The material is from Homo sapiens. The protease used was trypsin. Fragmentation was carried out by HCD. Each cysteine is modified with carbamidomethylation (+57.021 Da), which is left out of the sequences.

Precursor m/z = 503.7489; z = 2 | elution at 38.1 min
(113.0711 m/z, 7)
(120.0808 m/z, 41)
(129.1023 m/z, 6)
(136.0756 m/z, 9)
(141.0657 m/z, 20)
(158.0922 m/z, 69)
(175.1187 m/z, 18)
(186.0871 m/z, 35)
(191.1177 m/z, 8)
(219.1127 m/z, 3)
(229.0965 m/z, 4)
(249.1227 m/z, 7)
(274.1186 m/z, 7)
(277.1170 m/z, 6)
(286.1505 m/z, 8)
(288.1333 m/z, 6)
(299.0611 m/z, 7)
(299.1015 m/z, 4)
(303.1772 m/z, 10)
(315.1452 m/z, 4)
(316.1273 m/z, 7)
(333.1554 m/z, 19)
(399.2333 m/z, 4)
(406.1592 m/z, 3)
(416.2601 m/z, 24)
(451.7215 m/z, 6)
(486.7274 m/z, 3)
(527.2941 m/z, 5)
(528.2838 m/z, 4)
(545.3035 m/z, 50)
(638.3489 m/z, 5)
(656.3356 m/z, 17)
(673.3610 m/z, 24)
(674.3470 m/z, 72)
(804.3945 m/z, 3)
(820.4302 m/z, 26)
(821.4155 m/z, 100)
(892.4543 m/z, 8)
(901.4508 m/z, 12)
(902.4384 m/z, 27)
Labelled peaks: F immonium at 120.08; a2 at 158.09; y1 at 175.12; b2 at 186.09; int(AF-CO) at 191.12; int(AF) at 219.11; int(FQ[Deamidated]-CO) at 249.12; int(FQ[Deamidated]) at 277.12; y2-NH3 at 286.15; y2 at 303.18; b3-H2O at 315.15; b3-NH3 at 316.13; b3 at 333.16; y3-NH3 at 399.23; int(FQ[Deamidated]E) at 406.16; y3 at 416.26; y4-H2O at 527.29; y4 at 545.30; y5-H2O at 656.34; y5 at 674.35; y6-NH3 at 804.39; y6 at 821.42; y7 at 892.45
Peptide call: NAFQ[Deamidated]ELQR - 99%
PTMs: deamidation on Q4; Elemental formula: C43H67N13O15; Monoisotopic mass: 1005.4880 Da; Mass error: -4.7 ppm; Bond coverage: 7 of 7; Protein match: Disintegrin and metalloproteinase domain-containing protein 33 (ADAM33, Q9BZ11); Protein positions: 645-652; Protein's organism: Homo sapiens; Residues whose order the peaks leave open: none